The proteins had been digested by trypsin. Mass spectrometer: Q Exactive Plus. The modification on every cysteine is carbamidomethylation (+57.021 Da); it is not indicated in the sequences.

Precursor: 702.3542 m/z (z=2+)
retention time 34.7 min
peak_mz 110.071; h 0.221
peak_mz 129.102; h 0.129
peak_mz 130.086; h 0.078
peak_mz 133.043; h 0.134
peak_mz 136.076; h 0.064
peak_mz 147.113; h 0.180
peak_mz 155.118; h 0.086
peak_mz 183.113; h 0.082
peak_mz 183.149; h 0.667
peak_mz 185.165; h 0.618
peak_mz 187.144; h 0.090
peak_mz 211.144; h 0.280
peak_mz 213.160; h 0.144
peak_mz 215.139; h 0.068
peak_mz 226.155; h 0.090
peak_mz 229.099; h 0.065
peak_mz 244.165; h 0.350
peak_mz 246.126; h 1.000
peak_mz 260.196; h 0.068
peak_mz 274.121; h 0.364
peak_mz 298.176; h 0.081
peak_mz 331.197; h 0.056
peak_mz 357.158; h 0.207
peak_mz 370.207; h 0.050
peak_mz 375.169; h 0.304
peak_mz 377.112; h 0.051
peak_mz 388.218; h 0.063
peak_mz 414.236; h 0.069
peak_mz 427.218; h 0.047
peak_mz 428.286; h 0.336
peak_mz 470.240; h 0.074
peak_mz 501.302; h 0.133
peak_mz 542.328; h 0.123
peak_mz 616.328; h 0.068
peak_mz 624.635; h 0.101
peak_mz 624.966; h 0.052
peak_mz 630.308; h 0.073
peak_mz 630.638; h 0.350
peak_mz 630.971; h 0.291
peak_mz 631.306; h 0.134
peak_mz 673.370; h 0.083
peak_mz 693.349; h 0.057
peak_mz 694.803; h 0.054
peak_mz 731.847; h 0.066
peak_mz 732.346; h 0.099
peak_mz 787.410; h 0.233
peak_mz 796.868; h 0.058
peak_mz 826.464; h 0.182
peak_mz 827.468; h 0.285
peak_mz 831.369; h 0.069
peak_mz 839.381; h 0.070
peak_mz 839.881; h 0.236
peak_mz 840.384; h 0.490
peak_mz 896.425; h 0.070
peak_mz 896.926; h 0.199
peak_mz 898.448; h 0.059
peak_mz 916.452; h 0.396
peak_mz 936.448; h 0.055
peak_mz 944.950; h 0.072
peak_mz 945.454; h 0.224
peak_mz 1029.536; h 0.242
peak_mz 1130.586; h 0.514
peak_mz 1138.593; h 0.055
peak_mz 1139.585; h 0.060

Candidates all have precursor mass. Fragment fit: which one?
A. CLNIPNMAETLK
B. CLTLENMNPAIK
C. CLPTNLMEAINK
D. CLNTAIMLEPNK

Chosen: B (CLTLENMNPAIK). Match counts for b and y ions: 4 for A, 11 for B, 3 for C and 3 for D.

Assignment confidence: 0.99
Peak labels: {"129.10": "y1-H2O", "130.09": "y1-NH3", "133.04": "a1", "147.11": "y1", "246.13": "a2", "260.20": "y2", "274.12": "b2", "357.16": "b3-H2O", "375.17": "b3", "428.29": "y4", "470.24": "b4-H2O", "542.33": "y5", "673.37": "y6", "693.35": "precursor-H2O 2+", "787.41": "y7", "898.45": "y8-H2O", "916.45": "y8", "1029.54": "y9", "1130.59": "y10"}